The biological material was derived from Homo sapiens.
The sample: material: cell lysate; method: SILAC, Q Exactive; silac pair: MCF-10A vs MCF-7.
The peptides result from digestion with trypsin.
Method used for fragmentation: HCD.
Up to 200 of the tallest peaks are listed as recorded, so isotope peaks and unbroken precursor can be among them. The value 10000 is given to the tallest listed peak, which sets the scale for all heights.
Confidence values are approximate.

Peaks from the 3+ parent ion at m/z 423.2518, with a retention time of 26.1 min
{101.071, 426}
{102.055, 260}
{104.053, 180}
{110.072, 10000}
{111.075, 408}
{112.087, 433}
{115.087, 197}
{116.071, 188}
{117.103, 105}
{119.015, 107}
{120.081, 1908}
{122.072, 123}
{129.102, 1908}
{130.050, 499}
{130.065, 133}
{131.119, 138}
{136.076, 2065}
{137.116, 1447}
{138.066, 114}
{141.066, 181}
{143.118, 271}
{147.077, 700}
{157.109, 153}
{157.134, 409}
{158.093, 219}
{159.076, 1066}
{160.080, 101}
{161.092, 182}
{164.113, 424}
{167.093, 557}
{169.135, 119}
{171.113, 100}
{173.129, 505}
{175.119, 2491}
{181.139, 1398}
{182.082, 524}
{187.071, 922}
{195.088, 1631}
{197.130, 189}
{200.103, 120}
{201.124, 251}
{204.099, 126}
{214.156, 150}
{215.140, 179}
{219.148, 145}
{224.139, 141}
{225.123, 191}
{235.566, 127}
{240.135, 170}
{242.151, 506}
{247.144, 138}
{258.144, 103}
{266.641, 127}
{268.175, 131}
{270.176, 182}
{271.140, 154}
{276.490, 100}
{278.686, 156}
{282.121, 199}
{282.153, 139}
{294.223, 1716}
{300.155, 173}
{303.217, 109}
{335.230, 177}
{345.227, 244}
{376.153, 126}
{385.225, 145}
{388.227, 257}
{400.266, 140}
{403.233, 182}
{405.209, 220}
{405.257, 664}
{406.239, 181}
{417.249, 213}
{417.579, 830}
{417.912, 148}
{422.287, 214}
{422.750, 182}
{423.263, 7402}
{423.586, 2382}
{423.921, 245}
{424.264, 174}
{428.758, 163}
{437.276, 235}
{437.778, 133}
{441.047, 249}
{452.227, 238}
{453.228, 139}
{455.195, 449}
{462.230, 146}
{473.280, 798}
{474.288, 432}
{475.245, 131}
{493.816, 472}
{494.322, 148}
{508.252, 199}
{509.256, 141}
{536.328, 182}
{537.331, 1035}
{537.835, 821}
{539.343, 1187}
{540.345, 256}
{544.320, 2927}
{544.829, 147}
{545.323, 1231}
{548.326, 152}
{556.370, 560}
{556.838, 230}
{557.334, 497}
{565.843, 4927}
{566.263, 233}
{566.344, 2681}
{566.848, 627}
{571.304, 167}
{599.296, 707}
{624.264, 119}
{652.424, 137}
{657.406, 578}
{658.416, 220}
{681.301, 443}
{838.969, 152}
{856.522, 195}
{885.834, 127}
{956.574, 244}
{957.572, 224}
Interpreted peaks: 175.119 y_1; 303.217 y_2; 556.370 y_4; 278.686 y_4²⁺; 335.230 y_5²⁺; 437.276 y_7²⁺; 493.816 y_8²⁺; 537.331 y_9²⁺; 565.843 y_10²⁺; 195.088 b_2; 282.121 b_3; 452.227 b_5; 599.296 b_6; 300.155 b_6²⁺; 157.109 y_1-H2O; 158.093 y_1-NH3; 539.343 y_4-NH3; 270.176 y_4-NH3²⁺; 652.424 y_5-NH3; 856.522 y_7-NH3; 428.758 y_7-NH3²⁺; 556.838 y_10-H2O²⁺; 557.334 y_10-NH3²⁺; 167.093 a_2; 571.304 a_6; 417.249 p-H2O³⁺; 417.579 p-NH3³⁺; 143.118 internal-LG-CO; 171.113 internal-LG; 173.129 internal-SL-CO; 201.124 internal-SL; 240.135 internal-GSL-H2O; 258.144 internal-GSL; 110.072 immonium H; 112.087 immonium R-NH3; 120.081 immonium F; 111.075 immonium H M+1; 417.912 p-NH3³⁺ M+1; 437.778 y_7²⁺ M+1; 453.228 b_5 M+1; 494.322 y_8²⁺ M+1; 537.835 y_9²⁺ M+1; 540.345 y_4-NH3 M+1; 566.344 y_10²⁺ M+1; 566.848 y_10²⁺ M+2
Candidate: HGSLGFLPRKR
How sure: almost certain, 99%
Next best: none
Modifications: none
Molecular formula: C57H94N20O13
Calculated mass: 1266.7309 Da
Precursor error: +2.1 ppm
Intensity explained: 48%
Source protein: Large ribosomal subunit protein uL3 (RPL3, P39023)
Residues: 11-21
Organism: Homo sapiens
Measured neutral mass: 1266.734 Da